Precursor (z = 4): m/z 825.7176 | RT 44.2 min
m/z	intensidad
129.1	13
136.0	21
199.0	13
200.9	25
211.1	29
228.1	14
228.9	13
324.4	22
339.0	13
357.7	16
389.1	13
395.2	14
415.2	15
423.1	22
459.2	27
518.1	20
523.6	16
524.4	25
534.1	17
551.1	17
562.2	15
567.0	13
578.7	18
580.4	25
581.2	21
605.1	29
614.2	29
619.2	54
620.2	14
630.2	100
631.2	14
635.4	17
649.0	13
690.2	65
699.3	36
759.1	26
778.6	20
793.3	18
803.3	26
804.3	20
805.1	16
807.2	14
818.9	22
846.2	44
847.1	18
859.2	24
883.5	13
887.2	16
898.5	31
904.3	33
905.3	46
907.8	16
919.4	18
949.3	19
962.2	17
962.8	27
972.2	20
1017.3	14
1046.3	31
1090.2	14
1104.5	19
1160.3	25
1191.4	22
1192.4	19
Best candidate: KGAITDIFAENVVQPLLVSISSITLATETIR
Reliability: almost certain
Formula: C148H251N37O47
Theoretical neutral mass: 3298.8388 Da
Bond coverage: 18 of 30
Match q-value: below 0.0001
Neutral mass: 3298.841 Da
Order taken from the database: K1-A3, I4-I7, V13-P15, V18-I20, T29-R31
Matched peaks:
ion	m/z
b3^2+	129.1
y3	389.1
b9^2+	459.2
y4	518.1
b10^2+	523.6
y5	619.2
y5 iso1	620.2
b12^2+	630.2
y6	690.2
b7	699.3
y7	803.3
b8	846.2
b8 iso1	847.1
y16^2+	859.2
y17-H2O^2+	898.5
y8	904.3
b17^2+	905.3
y9	1017.3
b10	1046.3
y10	1104.5
b11	1160.3
y11	1191.4
y11 iso1	1192.4

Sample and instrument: Organisms in this study: Drosophila melanogaster and Homo sapiens. Recorded for this sample: strain: S2. The digest was prepared with trypsin. Data acquired on Orbitrap Fusion. Fragment m/z values are accurate only to about 0.5.